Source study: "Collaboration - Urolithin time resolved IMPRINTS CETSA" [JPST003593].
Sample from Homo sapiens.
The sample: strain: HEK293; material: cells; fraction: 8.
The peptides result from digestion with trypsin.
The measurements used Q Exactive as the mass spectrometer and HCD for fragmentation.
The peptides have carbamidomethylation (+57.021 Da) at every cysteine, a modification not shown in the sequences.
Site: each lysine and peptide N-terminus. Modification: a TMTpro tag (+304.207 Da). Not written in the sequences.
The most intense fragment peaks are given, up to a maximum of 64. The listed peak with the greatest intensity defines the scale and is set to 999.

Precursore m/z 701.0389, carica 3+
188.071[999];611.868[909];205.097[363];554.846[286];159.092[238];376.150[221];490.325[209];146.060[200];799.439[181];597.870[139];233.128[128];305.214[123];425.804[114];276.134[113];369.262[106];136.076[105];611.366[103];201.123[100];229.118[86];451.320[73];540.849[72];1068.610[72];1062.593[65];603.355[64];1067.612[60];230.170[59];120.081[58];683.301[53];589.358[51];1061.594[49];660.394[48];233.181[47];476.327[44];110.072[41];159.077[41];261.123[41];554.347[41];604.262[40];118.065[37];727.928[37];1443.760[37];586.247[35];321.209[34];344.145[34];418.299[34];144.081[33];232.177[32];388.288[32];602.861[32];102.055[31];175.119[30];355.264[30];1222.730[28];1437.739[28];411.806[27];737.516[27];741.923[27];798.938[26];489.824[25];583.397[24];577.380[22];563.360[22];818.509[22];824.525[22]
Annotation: 102.055 -> Imm-E | 136.076 -> Imm-Y | 159.092 -> Imm-W | 201.123 -> int(DL-CO) | 205.097 -> y1+ | 229.118 -> int(DL) | 233.128 -> int(PY-CO) | 261.123 -> int(PY) | 276.134 -> y2+ | 305.214 -> tag ion | 344.145 -> int(DLD) | 369.262 -> b1++ | 376.150 -> int(PYD) | 425.804 -> b2++ | 490.325 -> b3++ | 554.846 -> b4++ | 602.861 -> b5-H2O++ | 603.355 -> b5-NH3++ | 604.262 -> int(PYDLD) | 611.868 -> b5++ | 660.394 -> b6++ | 737.516 -> b1+ | 741.923 -> b7++ | 799.439 -> b8++ | 1222.730 -> b5+
Ranking: {"KLEENPYDLDAW": 0.99}
Theoretical neutral mass: 2100.1025 Da; Precursor mass error: -3.6 ppm; Explained intensity: 56%; Bonds covered: 10 of 11; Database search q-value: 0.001; Termini: one end was not made by the enzyme; Order not shown by the fragments: L9-D10